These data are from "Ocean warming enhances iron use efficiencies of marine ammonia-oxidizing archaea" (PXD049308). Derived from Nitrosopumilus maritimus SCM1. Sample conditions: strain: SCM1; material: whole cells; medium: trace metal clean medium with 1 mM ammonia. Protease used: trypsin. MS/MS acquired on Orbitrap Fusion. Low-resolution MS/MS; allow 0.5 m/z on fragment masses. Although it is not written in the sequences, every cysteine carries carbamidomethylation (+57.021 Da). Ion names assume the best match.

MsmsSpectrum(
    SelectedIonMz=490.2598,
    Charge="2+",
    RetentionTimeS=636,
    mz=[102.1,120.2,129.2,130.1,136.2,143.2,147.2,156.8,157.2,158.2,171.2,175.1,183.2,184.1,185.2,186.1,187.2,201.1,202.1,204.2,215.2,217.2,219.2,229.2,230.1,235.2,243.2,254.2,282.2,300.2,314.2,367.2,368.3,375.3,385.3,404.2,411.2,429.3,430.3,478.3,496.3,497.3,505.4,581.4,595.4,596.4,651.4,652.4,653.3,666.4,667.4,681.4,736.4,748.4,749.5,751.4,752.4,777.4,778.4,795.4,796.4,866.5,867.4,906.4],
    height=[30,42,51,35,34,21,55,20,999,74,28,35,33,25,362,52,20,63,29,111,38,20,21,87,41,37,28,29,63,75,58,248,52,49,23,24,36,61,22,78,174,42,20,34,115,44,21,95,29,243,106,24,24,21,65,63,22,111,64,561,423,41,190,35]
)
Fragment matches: 147.2 = y(1) | 204.2 = y(2) | 367.2 = y(3) | 496.3 = y(4) | 595.4 = y(5) | 666.4 = y(6) | 795.4 = y(7) | 185.2 = b(2) | 314.2 = b(3) | 385.3 = b(4) | 129.2 = y(1)-H2O | 478.3 = y(4)-H2O | 777.4 = y(7)-H2O | 157.2 = a(2) | 748.4 = a(7) | 136.2 = immonium Y | 368.3 = y(3) iso1 | 497.3 = y(4) iso1 | 596.4 = y(5) iso1 | 667.4 = y(6) iso1
Proposed peptide: AIEAVEYGK
ID confidence: very high
Modified residues: none
Formula: C44H70N10O15
Precursor mass error: +2.9 ppm
Share of listed intensity explained: 60%
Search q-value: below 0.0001
Protein: 2-isopropylmalate synthase (Nmar_1070, A9A4I8)
Residues: 117-125
Observed mass: 978.505 Da